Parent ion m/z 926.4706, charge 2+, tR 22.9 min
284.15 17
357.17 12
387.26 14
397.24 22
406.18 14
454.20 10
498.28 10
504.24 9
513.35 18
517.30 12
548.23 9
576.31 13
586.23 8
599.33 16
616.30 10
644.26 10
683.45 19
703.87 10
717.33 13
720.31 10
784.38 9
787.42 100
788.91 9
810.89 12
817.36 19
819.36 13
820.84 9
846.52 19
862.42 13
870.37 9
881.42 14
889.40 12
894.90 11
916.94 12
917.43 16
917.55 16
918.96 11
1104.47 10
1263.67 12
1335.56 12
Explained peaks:
513.35 → y4
683.45 → y6 +VA
846.52 → y7 +Y
917.55 → y8 +A
787.42 → y14 2+
548.23 → b5
644.26 → b6-H2O
Likeliest peptide: YDPATNSWAYVAPLKR
Confidence: 90%
Other contenders: none close
Elemental formula: C86H126N22O24
Calculated monoisotopic mass: 1850.9315 Da
Mass error: -2.6 ppm
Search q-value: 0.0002
Protein match: Kelch-like protein 22 (KLHL22, Q53GT1)
Position in protein: 419-434
Taxon: Homo sapiens

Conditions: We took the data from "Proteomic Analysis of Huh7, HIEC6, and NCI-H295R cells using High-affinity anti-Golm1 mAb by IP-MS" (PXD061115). Sample source (organism): Homo sapiens. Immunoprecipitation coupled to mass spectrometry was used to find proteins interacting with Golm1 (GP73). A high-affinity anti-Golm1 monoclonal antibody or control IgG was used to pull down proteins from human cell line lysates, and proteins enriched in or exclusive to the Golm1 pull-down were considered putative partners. Sample details: strain: NCI-H295R; treatment: control IgG pull-down; extract: immunoprecipitation. Protease used: trypsin. Measurements were performed with Bruker Daltonics timsTOF series as the instrument.